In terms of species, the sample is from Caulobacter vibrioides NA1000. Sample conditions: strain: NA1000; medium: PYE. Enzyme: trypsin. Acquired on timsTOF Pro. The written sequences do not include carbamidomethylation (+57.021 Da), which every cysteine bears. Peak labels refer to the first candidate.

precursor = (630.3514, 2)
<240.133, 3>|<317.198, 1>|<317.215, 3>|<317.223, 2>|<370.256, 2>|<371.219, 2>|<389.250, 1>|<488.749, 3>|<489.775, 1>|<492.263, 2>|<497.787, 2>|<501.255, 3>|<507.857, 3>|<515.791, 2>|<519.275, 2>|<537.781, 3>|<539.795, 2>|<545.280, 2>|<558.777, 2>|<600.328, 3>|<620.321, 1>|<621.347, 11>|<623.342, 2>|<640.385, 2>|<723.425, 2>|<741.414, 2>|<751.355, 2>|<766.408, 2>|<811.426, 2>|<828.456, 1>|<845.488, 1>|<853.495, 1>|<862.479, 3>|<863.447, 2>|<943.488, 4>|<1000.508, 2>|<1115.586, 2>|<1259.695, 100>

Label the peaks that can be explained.
* 317.215 = y3
* 370.256 = a3
* 371.219 = b6(2+)
* 519.275 = y5
* 620.321 = y6
* 621.347 = prec-18(2+)
* 623.342 = b5-17
* 640.385 = b5
* 723.425 = b6-18
* 741.414 = b6
* 811.426 = b7-17
* 828.456 = b7
* 943.488 = b8
* 1000.508 = b9
* 1259.695 = prec

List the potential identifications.
QRLEITSDGLK (99%)

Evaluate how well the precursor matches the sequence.
The calculated m/z is 630.3513, so the error is +0.1 ppm.

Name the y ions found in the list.
y3, y5 and y6.

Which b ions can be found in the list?
b5, b6, b7, b8 and b9.